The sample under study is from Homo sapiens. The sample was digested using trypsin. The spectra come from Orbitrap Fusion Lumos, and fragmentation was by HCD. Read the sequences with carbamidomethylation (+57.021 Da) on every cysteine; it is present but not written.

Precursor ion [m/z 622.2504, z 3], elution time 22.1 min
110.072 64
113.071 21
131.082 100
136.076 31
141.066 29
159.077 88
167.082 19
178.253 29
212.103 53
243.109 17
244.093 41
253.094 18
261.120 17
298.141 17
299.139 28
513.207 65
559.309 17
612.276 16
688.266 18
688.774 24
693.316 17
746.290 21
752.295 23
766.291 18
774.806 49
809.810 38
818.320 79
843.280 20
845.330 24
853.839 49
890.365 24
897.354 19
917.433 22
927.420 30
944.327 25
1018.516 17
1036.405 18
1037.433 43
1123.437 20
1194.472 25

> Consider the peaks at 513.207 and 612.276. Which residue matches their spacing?
With a residue mass of 99.068, valine (V) matches the gap of 99.069.

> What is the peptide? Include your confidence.
ASASGDDSHFDYVHDQN [very strong]

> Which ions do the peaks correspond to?
261.120 = y2, 513.207 = y4, 612.276 = y5, 890.365 = y7, 1037.433 = y8, 688.774 = y11++, 746.290 = y12++, 774.806 = y13++, 818.320 = y14++, 853.839 = y15++, 897.354 = y16++, 159.077 = b2, 243.109 = y2-H2O, 244.093 = y2-NH3, 766.291 = y13-NH3++, 809.810 = y14-NH3++, 845.330 = y15-NH3++, 141.066 = b2-H2O, 212.103 = b3-H2O, 131.082 = a2, 253.094 = internal-HD, 110.072 = imm(H), 136.076 = imm(Y)

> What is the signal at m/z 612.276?
For m/z 612.276, the assignment is y5: the last 5 residues (VHDQN), charge 1+.

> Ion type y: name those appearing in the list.
y2, y4, y5, y7, y8, y11, y12, y13, y14, y15 and y16.